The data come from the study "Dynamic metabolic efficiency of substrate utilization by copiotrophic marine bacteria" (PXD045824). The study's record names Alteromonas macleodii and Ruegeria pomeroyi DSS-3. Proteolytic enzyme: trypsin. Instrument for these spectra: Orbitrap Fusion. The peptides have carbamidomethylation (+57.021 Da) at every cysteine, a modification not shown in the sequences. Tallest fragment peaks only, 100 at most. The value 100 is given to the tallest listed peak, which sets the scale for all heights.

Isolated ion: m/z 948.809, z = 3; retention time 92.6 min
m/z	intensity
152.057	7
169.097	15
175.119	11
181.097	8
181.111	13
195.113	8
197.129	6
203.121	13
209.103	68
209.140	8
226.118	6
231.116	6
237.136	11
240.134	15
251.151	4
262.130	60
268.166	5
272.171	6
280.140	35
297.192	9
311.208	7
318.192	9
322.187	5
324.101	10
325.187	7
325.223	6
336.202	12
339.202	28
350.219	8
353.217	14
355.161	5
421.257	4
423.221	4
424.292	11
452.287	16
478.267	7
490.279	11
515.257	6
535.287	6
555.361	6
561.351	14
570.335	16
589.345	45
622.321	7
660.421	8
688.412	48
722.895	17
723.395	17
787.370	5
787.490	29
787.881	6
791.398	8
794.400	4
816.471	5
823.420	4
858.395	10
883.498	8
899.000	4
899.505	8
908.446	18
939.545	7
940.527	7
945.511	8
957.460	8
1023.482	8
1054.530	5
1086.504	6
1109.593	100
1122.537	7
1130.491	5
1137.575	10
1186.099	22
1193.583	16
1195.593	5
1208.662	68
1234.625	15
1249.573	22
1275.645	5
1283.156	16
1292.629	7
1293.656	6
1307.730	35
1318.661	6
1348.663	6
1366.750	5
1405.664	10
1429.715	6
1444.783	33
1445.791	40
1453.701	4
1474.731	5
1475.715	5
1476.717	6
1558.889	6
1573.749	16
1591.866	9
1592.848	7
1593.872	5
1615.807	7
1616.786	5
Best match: HAAPPPPPVEHVWHVAVDGQTSGPFSK (0.99)
Modifications: none
Formula: C131H190N36O36
Share of listed intensity explained: 26%
Bond coverage: 15 of 26
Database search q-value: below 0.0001
Taxon: Ruegeria pomeroyi
Stretches of unproven order: H1-A2, P7-V12, G19-T21, P24-K27
Explained peaks: 181.111 = a2, 209.103 = b2, 240.134 = int(AAP), 262.130 = b3-H2O, 280.140 = b3, 478.267 = y4, 535.287 = y5, 622.321 = y6, 908.446 = y9, 1023.482 = y10, 1122.537 = y11, 1137.575 = y21^2, 1186.099 = y22^2, 1193.583 = y12, 1234.625 = y23^2, 1275.645 = y13-NH3, 1283.156 = y24^2, 1292.629 = y13, 1318.661 = y25^2, 1429.715 = y14, 1615.807 = y15
Further peaks fit a co-eluting peptide: VPAAIHVVPEALEGGPIAR [z=2] - 175.119 = y1, 197.129 = b2, 268.166 = b3, 339.202 = b4, 452.287 = b5, 570.335 = y6, 589.345 = b6, 688.412 = b7, 787.490 = b8, 883.498 = y9, 1109.593 = y11, 1208.662 = y12, 1307.730 = y13